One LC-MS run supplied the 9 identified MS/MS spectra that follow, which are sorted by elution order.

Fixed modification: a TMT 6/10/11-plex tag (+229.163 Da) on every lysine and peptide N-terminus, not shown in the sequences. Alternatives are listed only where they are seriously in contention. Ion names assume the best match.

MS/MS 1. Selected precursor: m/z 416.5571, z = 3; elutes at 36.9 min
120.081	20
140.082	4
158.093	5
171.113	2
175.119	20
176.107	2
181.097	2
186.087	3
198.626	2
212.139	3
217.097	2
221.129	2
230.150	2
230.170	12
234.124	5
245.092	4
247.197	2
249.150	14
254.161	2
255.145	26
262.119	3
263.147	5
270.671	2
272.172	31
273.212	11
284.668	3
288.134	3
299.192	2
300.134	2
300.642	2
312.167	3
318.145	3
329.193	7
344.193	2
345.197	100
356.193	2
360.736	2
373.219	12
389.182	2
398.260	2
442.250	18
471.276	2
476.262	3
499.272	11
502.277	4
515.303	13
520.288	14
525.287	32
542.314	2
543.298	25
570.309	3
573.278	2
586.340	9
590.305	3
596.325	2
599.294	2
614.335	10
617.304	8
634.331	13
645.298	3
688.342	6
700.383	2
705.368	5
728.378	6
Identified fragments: 175.119 y1 +R | 272.172 y2 +P | 373.219 y3 +T | 520.288 y4 +F | 634.331 y5 +N | 705.368 y6 +A | 345.197 b1 +D | 442.250 b2 +P | 543.298 b3 +T | 614.335 b4 +A | 728.378 b5 +N | 158.093 y1-NH3 | 254.161 y2-H2O | 255.145 y2-NH3 | 356.193 y3-NH3 | 502.277 y4-H2O | 617.304 y5-NH3 | 688.342 y6-NH3 | 525.287 b3-H2O | 596.325 b4-H2O | 515.303 a3 | 586.340 a4 | 700.383 a5 | 186.087 internal AN | 234.124 internal NF-CO | 262.119 internal NF | 120.081 F immonium | 230.170 whole tag
Likeliest peptide: DPTANFTPR - 0.99
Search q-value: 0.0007

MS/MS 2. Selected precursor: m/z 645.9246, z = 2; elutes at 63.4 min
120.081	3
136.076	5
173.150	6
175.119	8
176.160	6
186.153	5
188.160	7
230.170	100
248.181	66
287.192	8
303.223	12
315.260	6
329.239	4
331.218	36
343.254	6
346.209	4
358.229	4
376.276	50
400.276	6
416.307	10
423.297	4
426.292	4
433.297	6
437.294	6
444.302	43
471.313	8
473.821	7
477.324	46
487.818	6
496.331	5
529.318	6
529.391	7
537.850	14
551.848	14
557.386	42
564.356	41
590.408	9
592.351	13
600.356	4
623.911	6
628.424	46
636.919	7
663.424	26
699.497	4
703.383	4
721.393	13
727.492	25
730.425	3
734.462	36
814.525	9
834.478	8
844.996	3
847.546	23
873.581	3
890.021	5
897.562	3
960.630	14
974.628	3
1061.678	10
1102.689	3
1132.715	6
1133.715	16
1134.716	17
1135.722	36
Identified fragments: 376.276 y1 +K | 477.324 y2 +T | 564.356 y3 +S | 663.424 y4 +V | 734.462 y5 +A | 847.546 y6 +L | 960.630 y7 +L | 331.218 b1 +T | 444.302 b2 +L | 557.386 b3 +L | 628.424 b4 +A | 727.492 b5 +V | 814.525 b6 +S | 426.292 b2-H2O | 897.562 b7-H2O | 303.223 a1 | 416.307 a2 | 529.391 a3 | 699.497 a5 | 636.919 p-H2O²⁺ | 230.170 whole tag
Likeliest peptide: TLLAVSTK - 0.99
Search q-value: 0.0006

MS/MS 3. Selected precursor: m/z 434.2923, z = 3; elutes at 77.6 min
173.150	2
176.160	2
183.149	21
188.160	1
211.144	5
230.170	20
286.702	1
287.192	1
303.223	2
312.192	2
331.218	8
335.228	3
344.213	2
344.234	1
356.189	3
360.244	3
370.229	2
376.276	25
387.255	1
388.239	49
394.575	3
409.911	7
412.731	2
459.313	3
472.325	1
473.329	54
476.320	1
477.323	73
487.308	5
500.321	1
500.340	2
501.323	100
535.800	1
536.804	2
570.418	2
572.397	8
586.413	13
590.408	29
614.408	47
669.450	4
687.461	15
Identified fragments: 376.276 y1 +K | 477.323 y2 +T | 590.408 y3 +L | 687.461 y4 +P | 344.234 y4²⁺ | 331.218 b1 +T | 388.239 b2 +G | 501.323 b3 +L | 614.408 b4 +L | 459.313 y2-H2O | 572.397 y3-H2O | 286.702 y3-H2O²⁺ | 287.192 y3-NH3²⁺ | 669.450 y4-H2O | 335.228 y4-H2O²⁺ | 370.229 b2-H2O | 303.223 a1 | 360.244 a2 | 473.329 a3 | 586.413 a4 | 183.149 internal LP-CO | 211.144 internal LP | 312.192 internal PLT | 230.170 whole tag
Likeliest peptide: TGLLPLTK - 0.99
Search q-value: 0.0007

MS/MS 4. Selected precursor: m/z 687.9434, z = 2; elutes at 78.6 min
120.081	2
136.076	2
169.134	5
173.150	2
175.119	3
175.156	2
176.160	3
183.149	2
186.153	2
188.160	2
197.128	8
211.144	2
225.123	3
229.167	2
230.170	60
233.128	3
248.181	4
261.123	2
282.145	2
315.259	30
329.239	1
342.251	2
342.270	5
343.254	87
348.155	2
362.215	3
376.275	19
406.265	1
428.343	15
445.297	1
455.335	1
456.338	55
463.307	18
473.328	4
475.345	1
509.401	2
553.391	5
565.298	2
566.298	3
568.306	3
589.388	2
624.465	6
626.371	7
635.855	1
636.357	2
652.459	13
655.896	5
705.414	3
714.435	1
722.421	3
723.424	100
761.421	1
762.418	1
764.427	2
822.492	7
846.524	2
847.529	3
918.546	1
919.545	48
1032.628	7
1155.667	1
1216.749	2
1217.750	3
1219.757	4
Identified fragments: 376.275 y1 +K | 463.307 y2 +S | 626.371 y3 +Y | 723.424 y4 +P | 362.215 y4²⁺ | 822.492 y5 +V | 919.545 y6 +P | 1032.628 y7 +I | 343.254 b1 +L | 456.338 b2 +I | 553.391 b3 +P | 652.459 b4 +V | 445.297 y2-H2O | 705.414 y4-H2O | 315.259 a1 | 428.343 a2 | 624.465 a4 | 169.134 internal PV-CO | 183.149 internal IP-CO | 197.128 internal PV | 211.144 internal IP | 233.128 internal PY-CO | 261.123 internal PY | 348.155 internal PYS | 136.076 Y immonium | 230.170 whole tag
Likeliest peptide: LIPVPYSK - 0.99
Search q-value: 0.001

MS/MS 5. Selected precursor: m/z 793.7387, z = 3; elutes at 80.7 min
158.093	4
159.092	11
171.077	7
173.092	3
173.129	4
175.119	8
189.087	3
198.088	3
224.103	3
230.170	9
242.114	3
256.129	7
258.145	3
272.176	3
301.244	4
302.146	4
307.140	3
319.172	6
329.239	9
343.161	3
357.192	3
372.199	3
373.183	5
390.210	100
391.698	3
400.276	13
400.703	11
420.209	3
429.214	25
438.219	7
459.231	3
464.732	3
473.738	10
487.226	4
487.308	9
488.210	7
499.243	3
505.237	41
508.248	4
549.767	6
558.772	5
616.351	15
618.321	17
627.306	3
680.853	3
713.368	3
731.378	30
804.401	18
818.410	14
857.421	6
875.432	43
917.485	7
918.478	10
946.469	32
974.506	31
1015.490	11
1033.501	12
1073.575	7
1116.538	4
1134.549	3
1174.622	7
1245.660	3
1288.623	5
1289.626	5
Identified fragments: 175.119 y1 +R | 319.172 y3 +GS | 390.210 y4 +A | 505.237 y5 +D | 618.321 y6 +I | 804.401 y7 +W | 917.485 y8 +L | 974.506 y9 +G | 1073.575 y10 +V | 1174.622 y11 +T | 1245.660 y12 +A | 329.239 b1 +V | 400.276 b2 +A | 487.308 b3 +S | 616.351 b4 +E | 731.378 b5 +D | 818.410 b6 +S | 875.432 b7 +G | 946.469 b8 +A | 1033.501 b9 +S | 1134.549 b10 +T | 158.093 y1-NH3 | 302.146 y3-NH3 | 372.199 y4-H2O | 373.183 y4-NH3 | 487.226 y5-H2O | 488.210 y5-NH3 | 713.368 b5-H2O | 857.421 b7-H2O | 1015.490 b9-H2O | 1116.538 b10-H2O | 1288.623 b12-H2O | 301.244 a1 | 918.478 a8 | 171.077 internal ST-H2O | 173.092 internal TA | 189.087 internal ST | 258.145 internal TVG | 357.192 internal GLW | 159.092 W immonium | 230.170 whole tag | 1289.626 b12-H2O isotope
Likeliest peptide: VASEDSGASTATVGLWIDAGSR - 0.99
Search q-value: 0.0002

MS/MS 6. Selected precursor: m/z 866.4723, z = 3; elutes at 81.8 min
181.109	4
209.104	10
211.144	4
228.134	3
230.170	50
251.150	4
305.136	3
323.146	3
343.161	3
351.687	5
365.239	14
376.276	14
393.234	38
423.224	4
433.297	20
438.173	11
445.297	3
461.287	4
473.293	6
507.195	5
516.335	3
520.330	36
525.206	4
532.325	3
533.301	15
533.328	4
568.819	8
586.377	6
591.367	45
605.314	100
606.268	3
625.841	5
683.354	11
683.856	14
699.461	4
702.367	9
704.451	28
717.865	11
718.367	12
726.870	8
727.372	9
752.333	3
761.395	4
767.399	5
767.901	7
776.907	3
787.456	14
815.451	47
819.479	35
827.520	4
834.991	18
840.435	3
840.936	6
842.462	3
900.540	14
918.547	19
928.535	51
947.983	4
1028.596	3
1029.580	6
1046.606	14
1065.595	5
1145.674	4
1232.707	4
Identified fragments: 376.276 y1 +K | 433.297 y2 +G | 520.330 y3 +S | 591.367 y4 +A | 704.451 y5 +I | 819.479 y6 +D | 918.547 y7 +V | 1046.606 y8 +Q | 1145.674 y9 +V | 1232.707 y10 +S | 393.234 b1 +Y | 605.314 b3 +PD | 702.367 b4 +P | 815.451 b5 +L | 928.535 b6 +I | 1065.595 b7 +H | 533.301 b7²⁺ | 568.819 b8²⁺ +A | 625.841 b9²⁺ +N | 683.354 b10²⁺ +D | 726.870 b11²⁺ +S | 840.435 b13²⁺ +VQ | 900.540 y7-H2O | 1028.596 y8-H2O | 1029.580 y8-NH3 | 717.865 b11-H2O²⁺ | 767.399 b12-H2O²⁺ | 365.239 a1 | 787.456 a5 | 181.109 internal HA-CO | 209.104 internal HA | 211.144 internal PL | 228.134 internal VQ | 251.150 internal IH | 323.146 internal HAN | 343.161 internal QVD | 423.224 internal PDPL | 438.173 internal HAND | 461.287 internal PLIH | 532.325 internal PLIHA | 230.170 whole tag | 683.856 b10²⁺ isotope | 718.367 b11-H2O²⁺ isotope | 727.372 b11²⁺ isotope | 767.901 b12-H2O²⁺ isotope | 840.936 b13²⁺ isotope
Likeliest peptide: YPDPLIHANDSVQVDIASGK - 0.99
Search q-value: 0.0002

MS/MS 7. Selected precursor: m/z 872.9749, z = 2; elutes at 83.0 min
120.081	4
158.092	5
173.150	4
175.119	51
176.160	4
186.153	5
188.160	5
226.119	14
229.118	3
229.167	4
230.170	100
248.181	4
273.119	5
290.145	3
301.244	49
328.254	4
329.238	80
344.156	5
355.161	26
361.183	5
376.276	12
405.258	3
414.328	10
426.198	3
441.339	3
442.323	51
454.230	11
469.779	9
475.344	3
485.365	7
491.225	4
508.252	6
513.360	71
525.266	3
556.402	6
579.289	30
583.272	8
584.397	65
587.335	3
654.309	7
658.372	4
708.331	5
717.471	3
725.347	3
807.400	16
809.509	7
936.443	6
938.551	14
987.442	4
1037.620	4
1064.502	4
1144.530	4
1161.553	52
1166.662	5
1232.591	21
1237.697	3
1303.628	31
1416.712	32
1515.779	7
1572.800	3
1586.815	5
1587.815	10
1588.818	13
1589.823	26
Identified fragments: 175.119 y1 +R | 290.145 y2 +D | 361.183 y3 +A | 508.252 y4 +F | 579.289 y5 +A | 708.331 y6 +E | 807.400 y7 +V | 936.443 y8 +E | 1064.502 y9 +Q | 1161.553 y10 +P | 1232.591 y11 +A | 1303.628 y12 +A | 1416.712 y13 +I | 329.238 b1 +V | 442.323 b2 +I | 513.360 b3 +A | 584.397 b4 +A | 809.509 b6 +PQ | 938.551 b7 +E | 1037.620 b8 +V | 1166.662 b9 +E | 1237.697 b10 +A | 158.092 y1-NH3 | 273.119 y2-NH3 | 344.156 y3-NH3 | 491.225 y4-NH3 | 1144.530 y10-NH3 | 301.244 a1 | 414.328 a2 | 485.365 a3 | 556.402 a4 | 226.119 internal PQ | 229.118 internal EV | 355.161 internal PQE | 426.198 internal APQE | 454.230 internal PQEV | 583.272 internal PQEVE | 654.309 internal PQEVEA | 120.081 F immonium | 230.170 whole tag
Likeliest peptide: VIAAPQEVEAFADR - 0.99
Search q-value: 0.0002

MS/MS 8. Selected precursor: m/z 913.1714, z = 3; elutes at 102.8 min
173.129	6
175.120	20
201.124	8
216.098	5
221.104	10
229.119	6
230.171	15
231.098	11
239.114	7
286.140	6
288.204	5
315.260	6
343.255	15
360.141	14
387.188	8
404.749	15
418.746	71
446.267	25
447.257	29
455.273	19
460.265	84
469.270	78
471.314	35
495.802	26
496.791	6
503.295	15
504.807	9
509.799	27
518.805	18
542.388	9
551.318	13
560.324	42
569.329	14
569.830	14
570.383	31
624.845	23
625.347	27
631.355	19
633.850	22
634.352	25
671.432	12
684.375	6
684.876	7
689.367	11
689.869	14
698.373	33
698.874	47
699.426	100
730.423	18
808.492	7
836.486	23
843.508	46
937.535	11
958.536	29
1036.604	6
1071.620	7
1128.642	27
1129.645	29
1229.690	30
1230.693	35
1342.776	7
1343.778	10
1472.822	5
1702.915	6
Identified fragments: 175.120 y1 +R | 288.204 y2 +I | 503.295 y4 +SQ | 631.355 y5 +Q | 730.423 y6 +V | 843.508 y7 +L | 958.536 y8 +D | 1071.620 y9 +I | 1128.642 y10 +G | 1229.690 y11 +T | 1342.776 y12 +I | 343.255 b1 +L | 471.314 b2 +Q | 570.383 b3 +V | 699.426 b4 +E | 836.486 b5 +H | 418.746 b5²⁺ | 937.535 b6 +T | 469.270 b6²⁺ | 1036.604 b7 +V | 518.805 b7²⁺ | 569.329 b8²⁺ +T | 633.850 b9²⁺ +E | 698.373 b10²⁺ +E | 460.265 b6-H2O²⁺ | 509.799 b7-H2O²⁺ | 560.324 b8-H2O²⁺ | 624.845 b9-H2O²⁺ | 689.367 b10-H2O²⁺ | 315.260 a1 | 542.388 a3 | 671.432 a4 | 808.492 a5 | 173.129 internal TV-CO | 201.124 internal TV | 216.098 internal QS | 221.104 internal HT-H2O | 229.119 internal VE | 231.098 internal TE | 239.114 internal HT | 286.140 internal GID | 360.141 internal TEE | 387.188 internal TGID | 230.171 whole tag | 569.830 b8²⁺ isotope | 625.347 b9-H2O²⁺ isotope | 634.352 b9²⁺ isotope | 689.869 b10-H2O²⁺ isotope | 698.874 b10²⁺ isotope | 1129.645 y10 isotope | 1230.693 y11 isotope | 1343.778 y12 isotope
Likeliest peptide: LQVEHTVTEEITGIDLVQSQIR - 0.99
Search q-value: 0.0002

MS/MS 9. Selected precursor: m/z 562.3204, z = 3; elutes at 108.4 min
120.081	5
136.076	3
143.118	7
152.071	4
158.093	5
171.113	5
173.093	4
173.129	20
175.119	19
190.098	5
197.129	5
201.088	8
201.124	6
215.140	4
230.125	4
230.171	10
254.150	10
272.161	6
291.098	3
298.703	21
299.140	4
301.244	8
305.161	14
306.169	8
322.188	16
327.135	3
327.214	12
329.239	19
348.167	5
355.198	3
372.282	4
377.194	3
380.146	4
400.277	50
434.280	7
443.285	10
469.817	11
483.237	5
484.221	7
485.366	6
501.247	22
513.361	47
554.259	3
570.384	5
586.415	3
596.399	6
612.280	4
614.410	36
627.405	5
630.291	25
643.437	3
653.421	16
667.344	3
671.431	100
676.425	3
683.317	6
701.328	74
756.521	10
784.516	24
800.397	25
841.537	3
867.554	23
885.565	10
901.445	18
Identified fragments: 175.119 y1 +R | 554.259 y4 +ESY | 667.344 y5 +L | 513.361 b3 +ILG | 676.425 b4 +Y | 158.093 y1-NH3 | 485.366 a3 | 136.076 Y immonium | 230.171 whole tag
Likeliest peptide: ILGYTQLLESYR - 0.85; else another sequence or form - 0.15
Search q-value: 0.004

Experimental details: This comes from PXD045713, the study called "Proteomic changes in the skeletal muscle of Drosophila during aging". Origin (species): Drosophila melanogaster. Recorded for this sample: run type: fraction series; strain: w1118; material: thorax (skeletal muscle), male; mixed conditions: age 1 week and 8 weeks; fraction: 15. Proteolytic enzyme: trypsin. Acquisition details: instrument Orbitrap Fusion, fragmentation HCD.